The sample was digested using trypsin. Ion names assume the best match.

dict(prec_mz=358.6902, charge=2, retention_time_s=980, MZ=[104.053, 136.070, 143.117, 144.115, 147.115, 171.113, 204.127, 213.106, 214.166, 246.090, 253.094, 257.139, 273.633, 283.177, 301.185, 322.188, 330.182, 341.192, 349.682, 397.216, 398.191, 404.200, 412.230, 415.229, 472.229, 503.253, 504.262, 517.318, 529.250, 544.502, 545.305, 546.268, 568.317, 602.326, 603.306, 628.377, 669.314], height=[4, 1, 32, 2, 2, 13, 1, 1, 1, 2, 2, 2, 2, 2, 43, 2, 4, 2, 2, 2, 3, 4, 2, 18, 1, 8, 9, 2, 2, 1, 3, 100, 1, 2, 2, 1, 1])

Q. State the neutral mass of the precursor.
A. The neutral mass is 715.366 Da, from (m/z − 1.00728) × 2.

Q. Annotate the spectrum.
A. {"y1+ +K": 147.115, "y2+ +G": 204.127, "y3+ +P": 301.185, "y4+ +N": 415.229, "y5+ +M": 546.268, "y5++": 273.633, "y6++ +L": 330.182, "b2+ +GL": 171.113, "y3-H2O+": 283.177, "y4-H2O+": 397.216, "y5-NH3+": 529.250, "b4-H2O+": 398.191, "a2+": 143.117, "precursor-H2O++": 349.682, "int MN": 246.090, "immonium M": 104.053}

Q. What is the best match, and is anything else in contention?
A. GLMNPGK
Posterior probability: 0.99